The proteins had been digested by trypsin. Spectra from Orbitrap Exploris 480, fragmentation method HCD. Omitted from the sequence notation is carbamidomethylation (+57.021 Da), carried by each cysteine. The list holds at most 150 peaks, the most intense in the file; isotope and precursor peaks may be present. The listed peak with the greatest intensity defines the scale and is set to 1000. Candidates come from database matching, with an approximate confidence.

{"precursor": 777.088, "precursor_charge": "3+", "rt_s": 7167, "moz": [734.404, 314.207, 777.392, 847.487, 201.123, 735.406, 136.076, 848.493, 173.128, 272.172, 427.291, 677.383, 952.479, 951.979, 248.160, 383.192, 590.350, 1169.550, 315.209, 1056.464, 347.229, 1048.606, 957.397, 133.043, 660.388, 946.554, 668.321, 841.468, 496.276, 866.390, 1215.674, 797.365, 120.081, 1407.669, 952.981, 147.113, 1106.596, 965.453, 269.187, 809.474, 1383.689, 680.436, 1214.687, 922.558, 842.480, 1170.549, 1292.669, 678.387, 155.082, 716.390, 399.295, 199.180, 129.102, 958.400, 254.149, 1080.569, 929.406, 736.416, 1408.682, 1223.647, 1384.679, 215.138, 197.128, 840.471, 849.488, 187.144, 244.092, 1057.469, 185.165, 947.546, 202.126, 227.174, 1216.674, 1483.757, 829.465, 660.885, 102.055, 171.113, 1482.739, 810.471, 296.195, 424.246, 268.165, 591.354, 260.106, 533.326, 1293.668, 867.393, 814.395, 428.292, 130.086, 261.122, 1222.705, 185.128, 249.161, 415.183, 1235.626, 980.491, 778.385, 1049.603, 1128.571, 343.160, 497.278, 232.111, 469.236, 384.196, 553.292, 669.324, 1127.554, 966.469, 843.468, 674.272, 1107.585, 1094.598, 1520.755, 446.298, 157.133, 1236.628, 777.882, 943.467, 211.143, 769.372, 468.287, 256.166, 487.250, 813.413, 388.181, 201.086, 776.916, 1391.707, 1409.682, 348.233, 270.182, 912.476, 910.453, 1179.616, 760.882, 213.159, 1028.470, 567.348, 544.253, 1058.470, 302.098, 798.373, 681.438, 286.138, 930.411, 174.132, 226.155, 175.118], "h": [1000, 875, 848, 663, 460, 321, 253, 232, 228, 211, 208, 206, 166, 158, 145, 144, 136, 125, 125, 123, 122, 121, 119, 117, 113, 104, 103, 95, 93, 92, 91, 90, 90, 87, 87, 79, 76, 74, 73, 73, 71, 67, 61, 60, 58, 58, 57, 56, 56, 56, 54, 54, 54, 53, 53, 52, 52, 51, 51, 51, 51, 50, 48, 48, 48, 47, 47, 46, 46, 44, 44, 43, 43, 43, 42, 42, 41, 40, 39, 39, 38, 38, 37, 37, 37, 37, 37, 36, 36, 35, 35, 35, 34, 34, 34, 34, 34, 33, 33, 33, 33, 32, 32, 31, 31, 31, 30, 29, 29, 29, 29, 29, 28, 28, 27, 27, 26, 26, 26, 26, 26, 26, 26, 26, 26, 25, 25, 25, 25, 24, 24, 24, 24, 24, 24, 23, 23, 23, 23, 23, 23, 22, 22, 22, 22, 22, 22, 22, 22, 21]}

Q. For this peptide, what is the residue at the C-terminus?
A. K = lysine.

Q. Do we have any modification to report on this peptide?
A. No, there is none to report.

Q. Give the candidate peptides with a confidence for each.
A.
1) SIILPGVEIGDECVIGSGSVVTK | 90%

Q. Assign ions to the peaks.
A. 147.113 is y1+, 248.160 is y2+, 347.229 is y3+, 446.298 is y4+, 533.326 is y5+, 590.350 is y6+, 677.383 is y7+, 734.404 is y8+, 847.487 is y9+, 424.246 is y9++, 946.554 is y10+, 1106.596 is y11+, 1235.626 is y12+, 1407.669 is y14+, 1520.755 is y15+, 760.882 is y15++, 951.979 is y19++, 201.123 is b2+, 314.207 is b3+, 427.291 is b4+, 680.436 is b7+, 809.474 is b8+, 922.558 is b9+, 1094.598 is b11+, 1223.647 is b12+, 1383.689 is b13+, 1482.739 is b14+, 129.102 is y1-H2O+, 130.086 is y1-NH3+, 215.138 is y4-NH3++, 716.390 is y8-H2O+, 829.465 is y9-H2O+, 943.467 is y19-NH3++, 296.195 is b3-H2O+, 173.128 is a2+, 399.295 is a4+, 155.082 is internal PG, 171.113 is internal IG, 185.165 is internal VI-CO, 199.180 is internal II-CO, 211.143 is internal LP, 213.159 is internal VI, 227.174 is internal II, 232.111 is internal CV-CO, 254.149 is internal PGV, 260.106 is internal CV, 268.165 is internal LPG, 270.182 is internal VIG, 286.138 is internal GVE, 302.098 is internal GDE, 383.192 is internal PGVE, 415.183 is internal EIGD, 496.276 is internal PGVEI, 102.055 is Imm-E, 133.043 is Imm-C(cam), 174.132 is a2+ M+1, 202.126 is b2+ M+1, 249.161 is y2+ M+1, 315.209 is b3+ M+1, 348.233 is y3+ M+1, 384.196 is internal PGVE M+1, 428.292 is b4+ M+1, 497.278 is internal PGVEI M+1, 591.354 is y6+ M+1, 678.387 is y7+ M+1, 681.438 is b7+ M+1, 735.406 is y8+ M+1, 736.416 is y8+ M+2, 810.471 is b8+ M+1, 848.493 is y9+ M+1, 849.488 is y9+ M+2, 952.479 is y19++ M+1, 952.981 is y19++ M+2, 1236.628 is y12+ M+1, 1408.682 is y14+ M+1, 1409.682 is y14+ M+2

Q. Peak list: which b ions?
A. b2, b3, b4, b7, b8, b9, b11, b12, b13 and b14.

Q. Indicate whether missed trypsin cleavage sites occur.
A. There are none.